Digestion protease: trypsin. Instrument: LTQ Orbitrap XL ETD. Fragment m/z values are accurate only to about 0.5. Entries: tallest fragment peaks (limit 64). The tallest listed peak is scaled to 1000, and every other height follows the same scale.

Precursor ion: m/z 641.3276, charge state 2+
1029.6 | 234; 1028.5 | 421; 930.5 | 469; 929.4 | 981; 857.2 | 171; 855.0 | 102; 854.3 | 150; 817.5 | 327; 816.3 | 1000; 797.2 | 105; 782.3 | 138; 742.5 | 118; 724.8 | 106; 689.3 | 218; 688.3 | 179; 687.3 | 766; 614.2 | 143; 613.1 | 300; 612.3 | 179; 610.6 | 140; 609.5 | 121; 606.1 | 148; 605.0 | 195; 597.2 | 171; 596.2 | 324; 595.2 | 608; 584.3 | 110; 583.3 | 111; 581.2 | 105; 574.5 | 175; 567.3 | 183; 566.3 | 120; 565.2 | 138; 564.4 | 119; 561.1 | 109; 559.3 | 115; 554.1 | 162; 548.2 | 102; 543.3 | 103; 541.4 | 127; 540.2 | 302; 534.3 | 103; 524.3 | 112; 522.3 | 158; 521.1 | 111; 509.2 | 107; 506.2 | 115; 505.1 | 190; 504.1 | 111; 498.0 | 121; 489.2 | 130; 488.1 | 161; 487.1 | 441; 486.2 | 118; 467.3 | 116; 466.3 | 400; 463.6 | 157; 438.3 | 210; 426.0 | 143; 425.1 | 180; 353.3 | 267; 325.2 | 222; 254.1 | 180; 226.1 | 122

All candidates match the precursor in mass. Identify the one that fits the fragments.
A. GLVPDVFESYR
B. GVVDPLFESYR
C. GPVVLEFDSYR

Selected: C, GPVVLEFDSYR. The b and y ions that match come to 5 for A, 5 for B and 14 for C.

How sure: 99%
Fragment matches:
ion	m/z
a3	226.1
b3	254.1
a4	325.2
b4	353.3
y3	425.1
b5	466.3
b5 iso1	467.3
y4-H2O	522.3
y4	540.2
y4 iso1	541.4
y9++	564.4
b6	595.2
y5	687.3
y5 iso1	688.3
b7	742.5
y6	816.3
y6 iso1	817.5
y7	929.4
y7 iso1	930.5
y8	1028.5
y8 iso1	1029.6